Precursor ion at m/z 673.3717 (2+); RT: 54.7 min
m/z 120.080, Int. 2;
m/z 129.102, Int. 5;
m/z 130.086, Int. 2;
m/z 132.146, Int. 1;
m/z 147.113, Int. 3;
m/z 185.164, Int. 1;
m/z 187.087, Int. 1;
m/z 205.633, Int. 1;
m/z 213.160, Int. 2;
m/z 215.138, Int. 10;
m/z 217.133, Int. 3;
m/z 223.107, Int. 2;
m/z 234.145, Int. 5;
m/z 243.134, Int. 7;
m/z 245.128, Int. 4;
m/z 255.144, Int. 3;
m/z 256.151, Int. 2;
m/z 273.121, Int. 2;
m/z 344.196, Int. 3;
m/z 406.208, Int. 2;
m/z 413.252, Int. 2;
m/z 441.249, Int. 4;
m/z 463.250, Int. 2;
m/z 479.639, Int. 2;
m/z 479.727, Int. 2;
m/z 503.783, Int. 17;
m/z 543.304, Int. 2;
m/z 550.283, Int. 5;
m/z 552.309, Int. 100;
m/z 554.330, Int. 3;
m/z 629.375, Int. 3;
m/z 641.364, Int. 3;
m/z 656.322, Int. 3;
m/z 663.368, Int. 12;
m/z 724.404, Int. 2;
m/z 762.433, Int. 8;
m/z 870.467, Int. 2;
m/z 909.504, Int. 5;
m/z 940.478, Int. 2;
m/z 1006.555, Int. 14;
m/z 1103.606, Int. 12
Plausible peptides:
- LEPPFVLSTQSK: 99%
Chemical formula: C62H100N14O19 | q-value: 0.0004 | Protein match: Translation machinery-associated protein 64 (TMA64, Q04600) | Residues: 181-192 | Species: Saccharomyces cerevisiae | Precursor neutral mass: 1344.729 Da | Residues whose order the peaks leave open: L1-E2, T9-Q10
Fragment matches: imm F = 120.080, y1-H2O = 129.102, y1-NH3 = 130.086, y1 = 147.113, VL-CO internal = 185.164, VL internal = 213.160, a2 = 215.138, PF-CO internal = 217.133, y2 = 234.145, b2 = 243.134, PF internal = 245.128, y3-H2O = 344.196, PPFV internal = 441.249, y4 = 463.250, y9²⁺ = 503.783, y10-H2O²⁺ = 543.304, y5 = 550.283, y10²⁺ = 552.309, PPFVL internal = 554.330, PPFVLS internal = 641.364, y6 = 663.368, y7 = 762.433, y8 = 909.504, y9 = 1006.555, y10 = 1103.606

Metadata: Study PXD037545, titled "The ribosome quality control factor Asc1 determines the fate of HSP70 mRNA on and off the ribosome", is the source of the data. The sample material stems from Saccharomyces cerevisiae. Conditions of this sample: strain: BY4741; material: cell lysate; genotype: Asc1-3xFLAG tagged; treatment: heat shock 42°C; time: 1 h; medium: YPD; extract: anti-FLAG immunoprecipitation. The proteins were cleaved with trypsin. Acquired on Orbitrap Fusion.